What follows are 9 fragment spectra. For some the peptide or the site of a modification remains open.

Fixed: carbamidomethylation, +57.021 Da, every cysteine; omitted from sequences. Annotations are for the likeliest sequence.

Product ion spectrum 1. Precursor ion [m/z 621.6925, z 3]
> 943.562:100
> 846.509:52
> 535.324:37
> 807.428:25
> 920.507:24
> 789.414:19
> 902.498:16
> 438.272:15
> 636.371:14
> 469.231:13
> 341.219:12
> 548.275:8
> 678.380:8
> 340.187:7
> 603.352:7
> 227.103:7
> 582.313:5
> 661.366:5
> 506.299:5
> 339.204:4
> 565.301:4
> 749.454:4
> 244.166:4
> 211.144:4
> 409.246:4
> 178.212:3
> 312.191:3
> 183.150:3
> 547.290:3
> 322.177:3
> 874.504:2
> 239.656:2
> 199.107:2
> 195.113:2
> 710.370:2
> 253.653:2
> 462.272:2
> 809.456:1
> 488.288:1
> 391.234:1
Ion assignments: [(244.166, "y2"), (341.219, "y3"), (438.272, "y4"), (535.324, "y5"), (636.371, "y6"), (749.454, "y7"), (846.509, "y8"), (943.562, "y9"), (339.204, "b3"), (565.301, "b5"), (678.380, "b6"), (807.428, "b7"), (920.507, "b8"), (322.177, "b3-NH3"), (547.290, "b5-H2O"), (548.275, "b5-NH3"), (789.414, "b7-H2O"), (902.498, "b8-H2O"), (183.150, "PL-CO internal"), (195.113, "PP internal"), (199.107, "TP internal"), (211.144, "PL internal"), (227.103, "PE internal"), (312.191, "PIT internal"), (340.187, "LPE internal"), (409.246, "PPIT internal"), (469.231, "PEIE internal"), (506.299, "PPITP internal"), (582.313, "PEIEL internal"), (603.352, "PPITPP internal")]
ID: QPLPEIELPPITPPPPK (very high, 99%)
Theoretical neutral mass: 1862.0553 Da | Share of listed intensity explained: 95%

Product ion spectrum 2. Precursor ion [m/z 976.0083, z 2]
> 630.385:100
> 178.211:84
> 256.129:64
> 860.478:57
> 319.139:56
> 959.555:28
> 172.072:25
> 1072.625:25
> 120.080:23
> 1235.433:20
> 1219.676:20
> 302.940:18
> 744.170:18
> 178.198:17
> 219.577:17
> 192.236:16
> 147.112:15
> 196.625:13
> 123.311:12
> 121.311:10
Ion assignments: [(147.112, "y1"), (630.385, "y6"), (860.478, "y8"), (959.555, "y9"), (1072.625, "y10"), (1219.676, "y11"), (172.072, "b2"), (319.139, "b3"), (120.080, "Imm-F")]
ID: GNFIDNAFIVTEPTITAK (high, 90%)
Theoretical neutral mass: 1950.0098 Da | Share of listed intensity explained: 55%

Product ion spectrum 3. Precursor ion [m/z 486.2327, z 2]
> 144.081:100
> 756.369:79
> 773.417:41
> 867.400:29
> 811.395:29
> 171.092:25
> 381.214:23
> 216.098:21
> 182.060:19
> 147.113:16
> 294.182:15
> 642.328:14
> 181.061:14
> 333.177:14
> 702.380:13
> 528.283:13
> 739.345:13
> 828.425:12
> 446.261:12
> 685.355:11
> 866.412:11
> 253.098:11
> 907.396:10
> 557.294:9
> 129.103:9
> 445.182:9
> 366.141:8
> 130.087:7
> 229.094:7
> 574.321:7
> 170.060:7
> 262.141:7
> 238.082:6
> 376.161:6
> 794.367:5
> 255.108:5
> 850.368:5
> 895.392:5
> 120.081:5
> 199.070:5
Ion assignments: [(147.113, "y1"), (294.182, "y2"), (381.214, "y3"), (528.283, "y4"), (642.328, "y5"), (756.369, "y6"), (216.098, "b2"), (129.103, "y1-H2O"), (130.087, "y1-NH3"), (739.345, "y6-NH3"), (866.412, "y7-H2O"), (867.400, "y7-NH3"), (199.070, "b2-NH3"), (376.161, "NNF internal"), (120.081, "Imm-F")]
ID: SQNNFSFK (very high, 99%)
Theoretical neutral mass: 970.4508 Da | Share of listed intensity explained: 40%

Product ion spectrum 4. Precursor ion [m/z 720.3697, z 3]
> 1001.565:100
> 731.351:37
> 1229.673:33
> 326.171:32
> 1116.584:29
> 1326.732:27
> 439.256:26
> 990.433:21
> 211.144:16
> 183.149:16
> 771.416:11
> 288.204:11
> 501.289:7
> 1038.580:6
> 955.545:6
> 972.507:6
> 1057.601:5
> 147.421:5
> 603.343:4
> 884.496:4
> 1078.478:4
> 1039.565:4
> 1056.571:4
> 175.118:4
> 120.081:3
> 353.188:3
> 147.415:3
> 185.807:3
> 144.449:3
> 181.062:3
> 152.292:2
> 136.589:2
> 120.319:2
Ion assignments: [(175.118, "y1"), (288.204, "y2"), (731.351, "y6"), (990.433, "y9"), (771.416, "b7"), (884.496, "b8"), (955.545, "b9"), (1056.571, "b10"), (1038.580, "b10-H2O"), (1039.565, "b10-NH3"), (120.081, "Imm-F")]
ID: RFPLAEGLATLGSDPACDIR (high, 90%)
Theoretical neutral mass: 2158.0841 Da | Share of listed intensity explained: 25%

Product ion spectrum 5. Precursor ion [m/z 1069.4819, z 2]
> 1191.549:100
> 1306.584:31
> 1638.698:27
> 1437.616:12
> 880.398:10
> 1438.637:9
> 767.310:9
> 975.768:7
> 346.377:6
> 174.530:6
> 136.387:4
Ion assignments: [(767.310, "y6"), (880.398, "y7"), (1191.549, "y10"), (1306.584, "y11"), (1437.616, "y12"), (1638.698, "y14")]
ID: LATDVSNMDPDVLMNSMER (high, 90%)
Theoretical neutral mass: 2136.9490 Da | Share of listed intensity explained: 85%

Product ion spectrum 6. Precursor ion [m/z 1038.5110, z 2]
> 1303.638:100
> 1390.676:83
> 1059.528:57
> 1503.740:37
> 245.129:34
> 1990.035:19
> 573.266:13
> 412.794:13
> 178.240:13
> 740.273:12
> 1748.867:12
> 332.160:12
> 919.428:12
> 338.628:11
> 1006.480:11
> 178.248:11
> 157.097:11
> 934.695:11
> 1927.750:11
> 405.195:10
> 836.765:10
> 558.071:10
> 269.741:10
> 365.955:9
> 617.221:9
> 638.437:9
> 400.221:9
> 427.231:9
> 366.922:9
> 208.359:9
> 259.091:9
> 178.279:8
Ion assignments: [(405.195, "y3"), (919.428, "y8"), (1006.480, "y9"), (1303.638, "y12"), (1390.676, "y13"), (1503.740, "y14"), (573.266, "b6"), (245.129, "PF internal"), (259.091, "EE internal"), (332.160, "SPF internal")]
ID: SGPSPFISPVTSSVEAQEEK (high, 90%)
Theoretical neutral mass: 2075.0059 Da | Share of listed intensity explained: 53%

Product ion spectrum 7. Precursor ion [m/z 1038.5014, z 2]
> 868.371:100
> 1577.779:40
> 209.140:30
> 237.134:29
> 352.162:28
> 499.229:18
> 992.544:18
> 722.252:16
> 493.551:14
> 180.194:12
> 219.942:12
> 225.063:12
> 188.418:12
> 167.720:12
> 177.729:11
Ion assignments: [(868.371, "y7"), (1577.779, "y14"), (237.134, "b2"), (352.162, "b3"), (499.229, "b4"), (209.140, "a2")]
ID: HVDFPTVLDLAPFCAMDK (low, 60%)

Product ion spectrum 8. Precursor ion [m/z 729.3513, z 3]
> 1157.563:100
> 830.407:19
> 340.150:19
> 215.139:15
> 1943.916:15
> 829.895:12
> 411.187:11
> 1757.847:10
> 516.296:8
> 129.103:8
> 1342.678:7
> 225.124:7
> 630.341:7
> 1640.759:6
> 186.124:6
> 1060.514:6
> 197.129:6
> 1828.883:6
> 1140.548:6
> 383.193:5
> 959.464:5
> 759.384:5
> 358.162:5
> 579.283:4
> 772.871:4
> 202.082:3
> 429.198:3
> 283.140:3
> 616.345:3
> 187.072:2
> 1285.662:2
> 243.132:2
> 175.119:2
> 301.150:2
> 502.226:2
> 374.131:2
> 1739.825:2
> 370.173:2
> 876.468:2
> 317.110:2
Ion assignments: [(175.119, "y1"), (516.296, "y4"), (630.341, "y5"), (759.384, "y6"), (959.464, "y8"), (1060.514, "y9"), (1157.563, "y10"), (579.283, "y10^2"), (1285.662, "y11"), (1342.678, "y12"), (772.871, "y14^2"), (829.895, "y15^2"), (1757.847, "y16"), (1828.883, "y17"), (1943.916, "y18"), (243.132, "b2"), (358.162, "b3"), (429.198, "b4"), (1140.548, "y10-NH3"), (1640.759, "y15-H2O"), (1739.825, "y16-H2O"), (225.124, "b2-H2O"), (340.150, "b3-H2O"), (411.187, "b4-H2O"), (215.139, "a2"), (186.124, "GK internal"), (187.072, "DA internal"), (202.082, "NS internal"), (283.140, "VNS-H2O internal"), (301.150, "VNS internal"), (317.110, "NSD internal"), (374.131, "NSDG internal")]
ID: ELDAVNSDGKPTEAENPMLR (very high, 99%)
Theoretical neutral mass: 2185.0321 Da | Share of listed intensity explained: 86%

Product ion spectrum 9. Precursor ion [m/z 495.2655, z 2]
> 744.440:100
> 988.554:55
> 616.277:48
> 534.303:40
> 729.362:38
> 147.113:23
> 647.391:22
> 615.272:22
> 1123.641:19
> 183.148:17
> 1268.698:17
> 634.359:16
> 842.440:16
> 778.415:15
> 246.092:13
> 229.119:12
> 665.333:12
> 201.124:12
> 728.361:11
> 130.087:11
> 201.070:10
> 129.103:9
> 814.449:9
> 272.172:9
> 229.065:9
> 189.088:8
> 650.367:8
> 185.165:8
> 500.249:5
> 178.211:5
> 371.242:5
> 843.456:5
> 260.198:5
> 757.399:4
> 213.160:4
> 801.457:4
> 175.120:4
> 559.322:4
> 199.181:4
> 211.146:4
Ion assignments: [(175.120, "y1"), (272.172, "y2"), (371.242, "y3"), (534.303, "y4"), (647.391, "y5"), (744.440, "y6"), (246.092, "b2"), (229.065, "b2-NH3")]
ID: MNPLYVPR (very high, 99%)
Theoretical neutral mass: 988.5164 Da | Share of listed intensity explained: 31%

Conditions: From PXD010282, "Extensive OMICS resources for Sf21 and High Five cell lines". Species listed for the study: Spodoptera frugiperda and Trichoplusia ni. Protein digestion was performed with trypsin. Multiply charged fragments may be listed at their singly charged m/z, since the data were charge-deconvoluted.